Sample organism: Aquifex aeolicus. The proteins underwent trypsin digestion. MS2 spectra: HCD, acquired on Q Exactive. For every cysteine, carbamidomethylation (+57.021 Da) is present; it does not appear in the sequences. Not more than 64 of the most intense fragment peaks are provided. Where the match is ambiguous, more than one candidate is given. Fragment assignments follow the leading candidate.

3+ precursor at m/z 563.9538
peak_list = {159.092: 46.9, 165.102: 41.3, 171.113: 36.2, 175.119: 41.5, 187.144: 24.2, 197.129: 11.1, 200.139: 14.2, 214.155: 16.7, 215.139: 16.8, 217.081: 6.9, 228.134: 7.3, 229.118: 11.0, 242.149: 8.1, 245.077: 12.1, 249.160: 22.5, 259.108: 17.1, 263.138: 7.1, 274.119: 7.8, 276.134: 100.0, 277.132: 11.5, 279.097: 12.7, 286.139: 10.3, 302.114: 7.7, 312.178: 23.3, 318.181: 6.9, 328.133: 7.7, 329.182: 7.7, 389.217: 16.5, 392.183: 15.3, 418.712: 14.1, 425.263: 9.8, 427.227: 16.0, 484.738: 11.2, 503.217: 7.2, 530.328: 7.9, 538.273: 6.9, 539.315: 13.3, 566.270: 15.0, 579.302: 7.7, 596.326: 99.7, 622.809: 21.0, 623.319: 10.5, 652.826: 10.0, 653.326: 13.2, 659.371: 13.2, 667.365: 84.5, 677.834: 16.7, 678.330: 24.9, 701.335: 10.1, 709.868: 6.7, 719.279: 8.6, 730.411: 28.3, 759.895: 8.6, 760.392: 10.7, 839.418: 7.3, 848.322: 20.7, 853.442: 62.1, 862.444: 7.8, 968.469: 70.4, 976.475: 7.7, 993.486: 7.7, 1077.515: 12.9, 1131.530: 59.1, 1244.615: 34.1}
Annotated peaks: imm W = 159.092, b2+ = 171.113, y1+ = 175.119, int. NL-CO = 200.139, int. QL-CO = 214.155, int. NL = 228.134, int. QL = 242.149, int. DW-CO = 274.119, int. FQ = 276.134, int. YD = 279.097, int. DW = 302.114, y2+ = 312.178, b3+ = 318.181, int. IFQ = 389.217, int. LYD = 392.183, y7-NH3++ = 418.712, y3+ = 425.263, y7++ = 427.227, y8++ = 484.738, y9++ = 566.270, y5-NH3+ = 579.302, y5+ = 596.326, y10++ = 622.809, y6+ = 667.365, y11-H2O++ = 677.834, y11-NH3++ = 678.330, y7+ = 853.442, y8+ = 968.469, y9+ = 1131.530, y10+ = 1244.615
Candidate: GIFQLYDWAGNLHR (near certain, 99%)
Calculated monoisotopic mass: 1688.8423 Da
Precursor mass error: -1.6 ppm
Explained intensity: 68%
Bond coverage: 11 of 13
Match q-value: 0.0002
Taxon: Aquifex aeolicus
Neutral mass: 1688.840 Da